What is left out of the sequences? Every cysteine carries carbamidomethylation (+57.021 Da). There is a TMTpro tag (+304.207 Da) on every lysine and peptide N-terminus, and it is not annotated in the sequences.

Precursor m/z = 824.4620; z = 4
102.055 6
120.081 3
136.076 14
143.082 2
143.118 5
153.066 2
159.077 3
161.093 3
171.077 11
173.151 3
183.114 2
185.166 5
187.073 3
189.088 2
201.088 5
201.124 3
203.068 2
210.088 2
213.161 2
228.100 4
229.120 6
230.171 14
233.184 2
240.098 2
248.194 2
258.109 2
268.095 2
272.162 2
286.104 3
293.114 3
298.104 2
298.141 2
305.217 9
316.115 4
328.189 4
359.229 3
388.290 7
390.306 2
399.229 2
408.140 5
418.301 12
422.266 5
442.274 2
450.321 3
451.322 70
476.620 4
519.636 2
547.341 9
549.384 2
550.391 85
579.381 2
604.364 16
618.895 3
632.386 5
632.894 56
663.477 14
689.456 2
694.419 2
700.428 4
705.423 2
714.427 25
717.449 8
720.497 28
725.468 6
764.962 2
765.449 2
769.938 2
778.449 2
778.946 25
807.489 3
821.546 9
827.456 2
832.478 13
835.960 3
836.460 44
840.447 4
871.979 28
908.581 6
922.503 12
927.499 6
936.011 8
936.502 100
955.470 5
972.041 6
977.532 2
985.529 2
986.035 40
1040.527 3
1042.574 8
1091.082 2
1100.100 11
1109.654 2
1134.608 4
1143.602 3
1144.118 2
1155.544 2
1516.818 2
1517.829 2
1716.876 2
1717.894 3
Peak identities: 102.055 -> immonium E, 136.076 -> immonium Y, 159.077 -> TG internal, 161.093 -> ST-CO internal, 171.077 -> ST-H2O internal, 185.166 -> VL-CO internal, 187.073 -> EG internal, 189.088 -> ST internal, 201.088 -> AE internal, 201.124 -> ID-CO internal, 203.068 -> DS internal, 213.161 -> VL internal, 229.120 -> ID internal, 272.162 -> TGI internal, 293.114 -> YE internal, 298.104 -> EDA-H2O internal, 305.217 -> intact tag, 316.115 -> EDA internal, 328.189 -> VLD internal, 390.306 -> a1, 408.140 -> YED internal, 418.301 -> b1, 451.322 -> y1, 547.341 -> b2, 550.391 -> y2, 604.364 -> b3, 632.894 -> b6++, 663.477 -> y3, 689.456 -> a4, 705.423 -> b7-H2O++, 714.427 -> b7++, 717.449 -> b4, 720.497 -> y4, 769.938 -> b8-H2O++, 778.946 -> b8++, 821.546 -> y5, 827.456 -> b9-H2O++, 832.478 -> b5, 836.460 -> b9++, 840.447 -> DKYE internal, 871.979 -> b10++, 908.581 -> y6, 927.499 -> b11-H2O++, 936.502 -> b11++, 986.035 -> b12++, 1042.574 -> b13++, 1091.082 -> b14-H2O++, 1100.100 -> b14++, 1134.608 -> b15-H2O++, 1143.602 -> b15++
Potential peptides: {"LEGIDKYEDAEVLDSTSTGIVK": 0.99}
Modifications: only the fixed ones
Formula: C127[13C]21H243N27[15N]6O49
Error: +3.8 ppm
Cleavages seen: 21 of 21
Species: Mus musculus
Observed mass: 3293.819 Da

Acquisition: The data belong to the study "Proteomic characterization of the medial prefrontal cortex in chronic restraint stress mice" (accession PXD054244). Sample origin: Mus musculus. Sample details: material: medial prefrontal cortex. The digest was prepared with trypsin. Measurements were performed with Orbitrap Fusion Lumos as the instrument.